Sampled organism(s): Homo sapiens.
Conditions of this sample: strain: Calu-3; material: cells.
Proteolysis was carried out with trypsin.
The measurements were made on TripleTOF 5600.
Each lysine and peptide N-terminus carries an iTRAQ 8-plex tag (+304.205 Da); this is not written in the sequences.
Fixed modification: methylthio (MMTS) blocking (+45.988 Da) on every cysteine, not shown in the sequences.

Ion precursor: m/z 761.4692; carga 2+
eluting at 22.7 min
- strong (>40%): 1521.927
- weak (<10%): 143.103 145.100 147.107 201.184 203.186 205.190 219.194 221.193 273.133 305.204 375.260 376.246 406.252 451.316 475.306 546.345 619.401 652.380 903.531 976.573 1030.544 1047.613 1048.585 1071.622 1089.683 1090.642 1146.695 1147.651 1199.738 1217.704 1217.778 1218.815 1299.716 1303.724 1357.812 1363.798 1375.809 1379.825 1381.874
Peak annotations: 451.316 y1, 619.401 y3, 976.573 y6, 1047.613 y7, 1146.695 y8, 376.246 b1, 475.306 b2, 546.345 b3, 903.531 b6, 1071.622 b8, 1521.927 parent
Best candidate: AVANSRPAK
Probability correct: 0.90
Competing matches: none close
PTMs: only the fixed ones
Theoretical neutral mass: 1520.9248 Da
Matched intensity: 67%
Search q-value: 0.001
Species: Homo sapiens
Residues the ladder does not order: N4-R6, P7-A8